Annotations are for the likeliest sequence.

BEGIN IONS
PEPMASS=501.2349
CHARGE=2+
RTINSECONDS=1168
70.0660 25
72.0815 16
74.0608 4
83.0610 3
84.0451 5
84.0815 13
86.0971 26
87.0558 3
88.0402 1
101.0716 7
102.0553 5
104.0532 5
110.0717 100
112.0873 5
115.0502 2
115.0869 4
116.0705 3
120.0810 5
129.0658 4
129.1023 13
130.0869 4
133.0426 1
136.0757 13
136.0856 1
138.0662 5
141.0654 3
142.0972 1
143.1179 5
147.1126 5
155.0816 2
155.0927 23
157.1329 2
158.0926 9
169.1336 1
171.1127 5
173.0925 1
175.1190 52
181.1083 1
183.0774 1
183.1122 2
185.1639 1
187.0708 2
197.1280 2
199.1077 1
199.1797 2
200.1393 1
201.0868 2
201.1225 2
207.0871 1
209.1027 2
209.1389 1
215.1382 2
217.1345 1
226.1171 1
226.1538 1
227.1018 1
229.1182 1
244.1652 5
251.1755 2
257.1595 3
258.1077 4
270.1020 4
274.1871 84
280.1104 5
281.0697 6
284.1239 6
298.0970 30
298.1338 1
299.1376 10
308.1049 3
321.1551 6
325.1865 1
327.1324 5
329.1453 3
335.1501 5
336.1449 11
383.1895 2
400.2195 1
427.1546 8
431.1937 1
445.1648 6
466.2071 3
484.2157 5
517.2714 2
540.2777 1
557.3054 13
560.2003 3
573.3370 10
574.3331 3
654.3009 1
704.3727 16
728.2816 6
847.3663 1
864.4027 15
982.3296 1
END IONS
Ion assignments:
y(1) 175.1190
y(2) 274.1871
y(5) 557.3054
y(6) 704.3727
y(7) 864.4027
b(2) 298.0970
b(3) 445.1648
b(6) 728.2816
y(1)-NH3 158.0926
y(2)-NH3 257.1595
y(5)-NH3 540.2777
b(3)-H2O 427.1546
a(2) 270.1020
int(AD) 187.0708
int(C[Carbamidomethyl]F-CO) 280.1104
int(PAD) 284.1239
int(C[Carbamidomethyl]F) 308.1049
int(PADV) 383.1895
int(FPAD) 431.1937
P immonium 70.0660
V immonium 72.0815
D immonium 88.0402
H immonium 110.0717
R-NH3 immonium 112.0873
F immonium 120.0810
C(cam) immonium 133.0426
Rank 1: HC[Carbamidomethyl]FPADVR [confident]
Monoisotopic mass: 1000.4549 Da; Intensity explained: 59%; Bond coverage: 5 of 7; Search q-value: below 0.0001; Order not fixed by the main ion series: P4-D6

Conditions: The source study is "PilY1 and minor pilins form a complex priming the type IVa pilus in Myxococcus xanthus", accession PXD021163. The sample material stems from Myxococcus xanthus DK 1622. Sample conditions: strain: DK1622 derivative. The proteins underwent trypsin digestion. Mass spectrometer used: Q Exactive.